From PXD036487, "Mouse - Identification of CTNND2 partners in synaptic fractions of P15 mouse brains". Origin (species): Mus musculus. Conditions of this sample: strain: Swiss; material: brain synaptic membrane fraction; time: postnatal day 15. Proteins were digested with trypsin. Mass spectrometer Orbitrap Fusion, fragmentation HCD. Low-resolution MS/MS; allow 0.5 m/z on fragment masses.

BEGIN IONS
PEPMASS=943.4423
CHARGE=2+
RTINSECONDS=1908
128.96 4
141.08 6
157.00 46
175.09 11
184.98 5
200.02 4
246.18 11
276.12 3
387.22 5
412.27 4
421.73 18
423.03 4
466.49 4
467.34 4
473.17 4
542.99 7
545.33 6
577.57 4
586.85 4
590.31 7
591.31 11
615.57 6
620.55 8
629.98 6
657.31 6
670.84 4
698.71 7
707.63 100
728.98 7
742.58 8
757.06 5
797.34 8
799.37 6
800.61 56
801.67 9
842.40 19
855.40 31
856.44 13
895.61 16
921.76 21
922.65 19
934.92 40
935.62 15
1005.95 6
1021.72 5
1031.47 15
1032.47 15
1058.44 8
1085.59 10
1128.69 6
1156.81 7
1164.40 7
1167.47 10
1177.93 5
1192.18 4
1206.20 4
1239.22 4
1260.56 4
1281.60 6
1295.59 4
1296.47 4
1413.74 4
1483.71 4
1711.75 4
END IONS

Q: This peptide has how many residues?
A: 19 residues in total.

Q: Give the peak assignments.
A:
  175.09 y1 +R
  246.18 y2 +A
  590.31 y5 +WTG
  855.40 y8 +PPA
  1085.59 y10 +TE
  1413.74 y13 +TRA
  707.63 y13++
  800.61 y15++ +AD
  473.17 b6
  1031.47 b11
  1711.75 b18
  157.00 y1-H2O
  387.22 y4-NH3
  1295.59 y12-NH3
  934.92 precursor-H2O++
  856.44 y8 isotope

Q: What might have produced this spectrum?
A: GGGDADTRATEPPAWTGAR
Certainty: 99%

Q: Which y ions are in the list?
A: y1, y2, y5, y8, y10, y13 and y15.

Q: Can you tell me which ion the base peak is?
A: The ion observed at m/z 707.63 is y13++. It represents the last 13 residues (TRATEPPAWTGAR), charge 2+.

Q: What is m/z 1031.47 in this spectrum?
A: The ion b11 accounts for m/z 1031.47: the first 11 residues (GGGDADTRATE), charge 1+.

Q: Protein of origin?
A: Serine/threonine-protein phosphatase PGAM5, mitochondrial (Pgam5, Q8BX10), residues 33 to 51.